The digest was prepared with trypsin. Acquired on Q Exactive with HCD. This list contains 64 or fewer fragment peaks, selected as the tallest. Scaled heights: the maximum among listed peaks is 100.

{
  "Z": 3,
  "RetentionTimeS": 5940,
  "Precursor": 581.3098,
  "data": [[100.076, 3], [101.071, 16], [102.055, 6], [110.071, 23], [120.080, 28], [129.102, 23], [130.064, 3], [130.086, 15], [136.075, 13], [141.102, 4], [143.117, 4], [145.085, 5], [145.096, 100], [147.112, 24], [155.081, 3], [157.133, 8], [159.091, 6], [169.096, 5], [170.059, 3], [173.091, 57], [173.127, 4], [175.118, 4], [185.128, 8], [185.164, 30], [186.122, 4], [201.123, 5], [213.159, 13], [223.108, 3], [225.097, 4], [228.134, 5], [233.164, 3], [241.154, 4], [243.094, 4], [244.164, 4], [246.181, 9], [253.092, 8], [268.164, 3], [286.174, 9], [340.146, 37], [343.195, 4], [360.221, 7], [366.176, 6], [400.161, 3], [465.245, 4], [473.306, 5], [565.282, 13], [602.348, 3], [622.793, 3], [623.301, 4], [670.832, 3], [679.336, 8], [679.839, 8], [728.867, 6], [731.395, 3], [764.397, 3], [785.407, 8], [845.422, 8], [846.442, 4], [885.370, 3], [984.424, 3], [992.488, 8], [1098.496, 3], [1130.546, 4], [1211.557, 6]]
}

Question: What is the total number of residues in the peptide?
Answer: Peptide length = 15 residues.

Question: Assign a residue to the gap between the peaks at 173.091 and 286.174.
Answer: Subtraction gives 113.083, which matches the residue mass of leucine or isoleucine (L/I) (113.084).

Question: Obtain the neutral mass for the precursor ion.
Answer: With 1.00728 as the proton mass, (m/z − 1.00728) × 3 = 1740.908 Da.

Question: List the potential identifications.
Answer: TALVLDHFNEEINVK (confidence 99%)

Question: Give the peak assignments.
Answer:
y1: 147.112
y2: 246.181
y3: 360.221
y4: 473.306
y5: 602.348
y6: 731.395
y7: 845.422
y8: 992.488
y9^2+: 565.282
y10^2+: 622.793
y11^2+: 679.336
y12^2+: 728.867
y13^2+: 785.407
b2: 173.091
b3: 286.174
y1-18: 129.102
y1-17: 130.086
y3-17: 343.195
y11-17^2+: 670.832
b2-18: 155.081
b3-18: 268.164
a2: 145.096
AL-28 internal: 157.133
AL internal: 185.128
LV-28 internal: 185.164
LV internal: 213.159
DH-28 internal: 225.097
IN internal: 228.134
DH internal: 253.092
LDH internal: 366.176
DHF internal: 400.161
VLDH internal: 465.245
imm(E): 102.055
imm(H): 110.071
imm(F): 120.080
y11^2+ M+1: 679.839

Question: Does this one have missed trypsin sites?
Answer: The peptide contains none.

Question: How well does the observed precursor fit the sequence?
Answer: Expected m/z 581.3088; deviation +1.7 ppm.

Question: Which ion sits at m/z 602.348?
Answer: For m/z 602.348, the assignment is y5: the last 5 residues (EINVK), charge 1+.

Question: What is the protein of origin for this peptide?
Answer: Nicotinamide-nucleotide adenylyltransferase (DASC09_042590, A0AAV5QQE9, Saccharomycopsis crataegensis), residues 301 to 315.